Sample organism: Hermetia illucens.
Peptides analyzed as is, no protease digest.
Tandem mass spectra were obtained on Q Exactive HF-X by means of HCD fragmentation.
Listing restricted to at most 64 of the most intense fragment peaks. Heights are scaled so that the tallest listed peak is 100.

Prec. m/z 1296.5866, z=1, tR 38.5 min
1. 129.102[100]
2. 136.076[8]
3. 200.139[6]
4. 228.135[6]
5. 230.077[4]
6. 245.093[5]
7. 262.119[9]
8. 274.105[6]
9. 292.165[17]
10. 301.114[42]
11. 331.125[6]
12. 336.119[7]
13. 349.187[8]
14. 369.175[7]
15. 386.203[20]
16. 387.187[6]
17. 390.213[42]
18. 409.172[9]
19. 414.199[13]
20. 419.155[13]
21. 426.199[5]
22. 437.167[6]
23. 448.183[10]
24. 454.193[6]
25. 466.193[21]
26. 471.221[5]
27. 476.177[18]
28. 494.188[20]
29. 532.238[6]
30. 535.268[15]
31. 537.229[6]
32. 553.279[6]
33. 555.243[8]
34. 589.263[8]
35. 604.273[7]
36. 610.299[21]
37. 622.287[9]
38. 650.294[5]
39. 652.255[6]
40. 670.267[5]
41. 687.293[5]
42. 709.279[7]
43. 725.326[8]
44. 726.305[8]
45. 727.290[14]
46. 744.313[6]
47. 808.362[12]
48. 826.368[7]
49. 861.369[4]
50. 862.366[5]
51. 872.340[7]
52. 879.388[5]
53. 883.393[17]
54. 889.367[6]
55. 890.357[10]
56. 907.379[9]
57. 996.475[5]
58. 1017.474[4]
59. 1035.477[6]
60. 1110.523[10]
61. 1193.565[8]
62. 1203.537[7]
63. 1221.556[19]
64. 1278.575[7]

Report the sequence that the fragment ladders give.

The precursor ion at m/z 1296.5866 carries charge 1+, so its neutral mass is 1295.579 Da.

y series | from C-terminus | start H2O + H+ (19.018):
y2 262.119: +243.101 = a mass that would fit D + Q, or E + N, or G + W
y3 390.213: +128.094 = K
y4 553.279: +163.066 = Y
y5 610.299: +57.020 = G
y6 725.326: +115.027 = D
y7 826.368: +101.042 = T
y8 883.393: +57.025 = G
y9 996.475: +113.082 = L/I
y10 1110.523: +114.048 = N
Delta mass, final y ion to intact peptide (MH+): 186.06 = a mass that would fit W, or A + D, or E + G

b ladder (N-terminus first), start = proton (1.007):
b? 301.114: +300.107 = a mass that would fit H + Y, or N + W
b? 414.199: +113.085 = L/I
b? 471.221: +57.022 = G
b? 687.293: +216.072 = a mass that would fit D + T, or E + S
b? 744.313: +57.020 = G
b? 907.379: +163.066 = Y
b? 1035.477: +128.098 = K
b? 1221.556: +186.079 = W
Subtracting water and the last b ion from MH+: 57.02 = G

These steps get as far as [186.06 Da]NLGTDGYKWG, leaving the gaps open. L stands for leucine or isoleucine, which have the same mass.

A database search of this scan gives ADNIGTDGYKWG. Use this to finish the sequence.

AD weighs 186.064, for the gap of 186.06.
The peptide's calculated mass is 1295.578 Da.

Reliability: 0.99
Assignments: 262.119 y2; 390.213 y3; 553.279 y4; 610.299 y5; 725.326 y6; 826.368 y7; 883.393 y8; 996.475 y9; 1110.523 y10; 301.114 b3; 414.199 b4; 471.221 b5; 687.293 b7; 744.313 b8; 907.379 b9; 1035.477 b10; 1221.556 b11; 535.268 y4-H2O; 808.362 y7-H2O; 555.243 b6-NH3; 670.267 b7-NH3; 726.305 b8-H2O; 727.290 b8-NH3; 889.367 b9-H2O; 890.357 b9-NH3; 1017.474 b10-H2O; 1203.537 b11-H2O; 386.203 a4; 879.388 a9; 1193.565 a11; 1278.575 precursor-H2O; 200.139 NI-CO internal; 228.135 NI internal; 230.077 DN internal; 274.105 GTD internal; 292.165 YK internal; 331.125 GTDG internal; 336.119 DGY internal; 349.187 GYK internal; 387.187 IGTD internal; 437.167 TDGY internal; 136.076 immonium Y